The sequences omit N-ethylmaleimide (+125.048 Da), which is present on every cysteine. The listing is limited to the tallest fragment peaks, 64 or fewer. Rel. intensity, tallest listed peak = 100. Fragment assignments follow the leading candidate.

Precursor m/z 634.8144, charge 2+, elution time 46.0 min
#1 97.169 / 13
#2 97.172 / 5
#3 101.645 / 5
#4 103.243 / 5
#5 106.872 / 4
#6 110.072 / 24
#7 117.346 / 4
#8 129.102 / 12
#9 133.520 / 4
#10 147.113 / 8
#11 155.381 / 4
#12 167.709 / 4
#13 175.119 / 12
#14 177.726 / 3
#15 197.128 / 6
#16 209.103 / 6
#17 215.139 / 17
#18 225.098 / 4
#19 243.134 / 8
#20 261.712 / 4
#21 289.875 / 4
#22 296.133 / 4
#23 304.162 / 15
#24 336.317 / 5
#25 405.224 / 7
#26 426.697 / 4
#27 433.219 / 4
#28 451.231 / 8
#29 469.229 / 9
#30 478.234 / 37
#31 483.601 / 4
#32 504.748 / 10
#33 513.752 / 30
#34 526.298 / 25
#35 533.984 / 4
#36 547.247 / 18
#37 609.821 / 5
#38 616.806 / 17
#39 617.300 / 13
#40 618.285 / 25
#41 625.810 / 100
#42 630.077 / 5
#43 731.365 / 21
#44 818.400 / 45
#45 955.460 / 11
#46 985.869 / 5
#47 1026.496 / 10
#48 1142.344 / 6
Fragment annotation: 175.119 = y1 +R, 304.162 = y2 +E, 547.247 = y5 +GGE, 618.285 = y6 +A, 731.365 = y7 +L, 818.400 = y8 +S, 955.460 = y9 +H, 478.234 = y9^2, 1026.496 = y10 +A, 513.752 = y10^2, 243.134 = b2 +EI, 451.231 = b4 +AH, 469.229 = y9-H2O^2, 504.748 = y10-H2O^2, 433.219 = b4-H2O, 215.139 = a2, 625.810 = parent-H2O^2, 209.103 = int(AH), 225.098 = int(HS), 296.133 = int(AHS), 110.072 = imm(H)
Interpretation: EIAHSLAGGEER 0.99
Chemical formula: C52H85N17O20; Matched intensity: 69%; Cleavages seen: 8 of 11; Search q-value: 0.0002; Protein: RNA helicase (Gem3, Q9V3C4); Location: 4-15; Protein's organism: Drosophila melanogaster; Observed mass: 1267.614 Da; Residues whose order the peaks leave open: E1-I2, G8-E10

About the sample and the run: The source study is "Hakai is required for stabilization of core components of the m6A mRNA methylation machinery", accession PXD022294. The sample was taken from Drosophila melanogaster. The sample: strain: S2R+; material: cells; genotype: control knockdown (lacZ dsRNA). Protein digestion was performed with trypsin. Acquired on Q Exactive Plus with HCD.